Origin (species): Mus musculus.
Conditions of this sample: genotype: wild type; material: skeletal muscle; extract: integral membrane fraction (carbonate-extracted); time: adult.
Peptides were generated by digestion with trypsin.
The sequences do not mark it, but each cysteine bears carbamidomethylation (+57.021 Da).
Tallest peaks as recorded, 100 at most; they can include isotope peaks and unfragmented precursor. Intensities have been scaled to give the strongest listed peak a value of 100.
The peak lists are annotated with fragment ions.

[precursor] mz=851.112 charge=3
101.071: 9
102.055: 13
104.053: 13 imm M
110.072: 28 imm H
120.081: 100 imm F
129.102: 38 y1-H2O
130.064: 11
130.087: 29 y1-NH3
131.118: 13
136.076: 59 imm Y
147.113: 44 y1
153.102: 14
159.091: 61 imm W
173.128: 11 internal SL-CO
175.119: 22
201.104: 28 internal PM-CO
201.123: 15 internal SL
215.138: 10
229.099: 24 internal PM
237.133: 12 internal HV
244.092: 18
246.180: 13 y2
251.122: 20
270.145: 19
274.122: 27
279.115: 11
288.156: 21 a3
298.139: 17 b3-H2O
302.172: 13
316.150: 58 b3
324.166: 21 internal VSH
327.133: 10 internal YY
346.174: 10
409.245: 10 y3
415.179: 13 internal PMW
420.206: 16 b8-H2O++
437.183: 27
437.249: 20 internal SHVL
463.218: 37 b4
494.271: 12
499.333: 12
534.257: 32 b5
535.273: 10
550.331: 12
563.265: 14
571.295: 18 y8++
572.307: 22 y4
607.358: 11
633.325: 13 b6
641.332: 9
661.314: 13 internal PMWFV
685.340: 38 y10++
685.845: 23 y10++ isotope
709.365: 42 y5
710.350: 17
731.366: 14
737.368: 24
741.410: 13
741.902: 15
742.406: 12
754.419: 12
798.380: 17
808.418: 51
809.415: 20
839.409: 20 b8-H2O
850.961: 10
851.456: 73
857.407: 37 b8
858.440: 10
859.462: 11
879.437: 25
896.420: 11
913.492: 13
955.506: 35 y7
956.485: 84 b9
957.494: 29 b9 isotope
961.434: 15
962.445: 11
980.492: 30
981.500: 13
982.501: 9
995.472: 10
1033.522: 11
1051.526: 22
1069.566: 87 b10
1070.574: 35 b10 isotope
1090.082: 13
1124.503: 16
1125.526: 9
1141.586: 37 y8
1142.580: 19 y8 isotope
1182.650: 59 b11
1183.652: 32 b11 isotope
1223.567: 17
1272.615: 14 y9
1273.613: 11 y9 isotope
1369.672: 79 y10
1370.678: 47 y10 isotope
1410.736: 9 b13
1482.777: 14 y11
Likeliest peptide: [Formyl]-SSLFAVSHVLIPMWFVHYYVK
Certainty: 70%
Not ruled out: S[Formyl]SLFAVSHVLIPMWFVHYYVK, probability 10%; SS[Formyl]LFAVSHVLIPMWFVHYYVK, probability 10%
The fragments leave the site open.
From protein: NADH dehydrogenase [ubiquinone] 1 beta subcomplex subunit 6 (Ndufb6, Q3UIU2)